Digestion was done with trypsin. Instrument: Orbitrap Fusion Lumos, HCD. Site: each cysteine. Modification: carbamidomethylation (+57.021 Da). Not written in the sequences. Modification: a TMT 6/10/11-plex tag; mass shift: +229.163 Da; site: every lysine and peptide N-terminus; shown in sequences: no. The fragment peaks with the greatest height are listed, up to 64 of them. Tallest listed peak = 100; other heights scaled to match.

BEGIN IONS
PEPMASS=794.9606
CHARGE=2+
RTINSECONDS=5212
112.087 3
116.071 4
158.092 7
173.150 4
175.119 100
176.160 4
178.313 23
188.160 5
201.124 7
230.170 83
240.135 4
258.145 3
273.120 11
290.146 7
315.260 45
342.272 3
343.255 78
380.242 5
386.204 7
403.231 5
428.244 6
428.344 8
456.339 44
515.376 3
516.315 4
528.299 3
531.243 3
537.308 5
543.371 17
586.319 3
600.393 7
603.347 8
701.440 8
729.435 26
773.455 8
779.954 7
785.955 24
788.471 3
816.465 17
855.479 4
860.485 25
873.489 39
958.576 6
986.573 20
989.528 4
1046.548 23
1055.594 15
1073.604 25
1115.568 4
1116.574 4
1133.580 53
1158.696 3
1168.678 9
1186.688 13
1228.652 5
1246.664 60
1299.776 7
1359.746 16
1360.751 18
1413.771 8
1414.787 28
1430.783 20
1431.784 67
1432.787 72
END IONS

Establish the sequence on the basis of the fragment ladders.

Converting the precursor at m/z 794.9606 (2+) to neutral mass gives 1587.907 Da.

Stepping through the y ions from the C-terminus, beginning from water plus a proton (19.018):
y1 175.119: +156.101 = R
y2 290.146: +115.027 = D
y3 403.231: +113.085 = L/I
y4 516.315: +113.084 = L/I
y5 603.347: +87.032 = S
y7 773.455: +170.108 = possibly A + V, or G + L/I
y8 860.485: +87.030 = S
y9 989.528: +129.043 = E
y10 1046.548: +57.020 = G
y11 1133.580: +87.032 = S
y12 1246.664: +113.084 = L/I
Between the last y ion and the whole peptide (MH+): 342.25 = L/I with the terminal +229.16

b series (read from the N-terminus; start 1.007, a proton):
b1 343.255: +342.248 = L/I with the terminal +229.16
b2 456.339: +113.084 = L/I
b3 543.371: +87.032 = S
b4 600.393: +57.022 = G
b5 729.435: +129.042 = E
b6 816.465: +87.030 = S
b7 873.489: +57.024 = G
b8 986.573: +113.084 = L/I
b9 1073.604: +87.031 = S
b10 1186.688: +113.084 = L/I
b11 1299.776: +113.088 = L/I
What remains between the final b ion and the whole peptide (MH+, less water)? 271.13 = possibly D + R

The peptide comes out as LLSGESGISLIDR, calculated mass 1587.903 Da. The mass differences alone cannot distinguish L from I.

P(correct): 0.99
Marked peaks: 112.087: R-NH3 immonium, 158.092: y1-NH3, 175.119: y1, 201.124: int. LS, 230.170: intact tag, 240.135: int. LSG-H2O, 258.145: int. LSG, 273.120: y2-NH3, 290.146: y2, 315.260: a1, 343.255: b1, 386.204: y3-NH3, 403.231: y3, 428.344: a2, 456.339: b2, 515.376: a3, 516.315: y4, 543.371: b3, 586.319: y5-NH3, 600.393: b4, 603.347: y5, 701.440: a5, 729.435: b5, 773.455: y7, 785.955: precursor-H2O++, 788.471: a6, 816.465: b6, 855.479: b7-H2O, 860.485: y8, 873.489: b7, 958.576: a8, 986.573: b8, 989.528: y9, 1046.548: y10, 1055.594: b9-H2O, 1073.604: b9, 1115.568: y11-H2O, 1116.574: y11-H2O isotope, 1133.580: y11, 1158.696: a10, 1168.678: b10-H2O, 1186.688: b10, 1228.652: y12-H2O, 1246.664: y12, 1299.776: b11